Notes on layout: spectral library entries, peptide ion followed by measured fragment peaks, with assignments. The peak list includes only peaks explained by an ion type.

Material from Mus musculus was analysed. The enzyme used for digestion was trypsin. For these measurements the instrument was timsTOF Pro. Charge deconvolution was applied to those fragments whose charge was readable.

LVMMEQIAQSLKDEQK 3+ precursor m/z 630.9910
344.196 107 b3
392.131 54 MME internal
519.240 79 y4
635.840 57 y11-NH3^2
699.866 62 y12-H2O^2
744.380 49 b13^2
774.384 163 y13^2
864.435 125 b15-NH3^2
889.445 60 y15^2
975.525 69 y8
1046.550 56 y9
1287.685 129 y11
1416.734 323 y12
1661.789 134 y14-NH3
1678.808 999 y14
ID confidence: firm

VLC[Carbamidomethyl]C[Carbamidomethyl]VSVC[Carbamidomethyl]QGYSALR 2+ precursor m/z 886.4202
373.192 261 b3
533.217 231 b4
666.351 843 y6
794.421 463 y7
954.447 648 y8
1053.519 393 y9
1140.547 999 y10
ID confidence: firm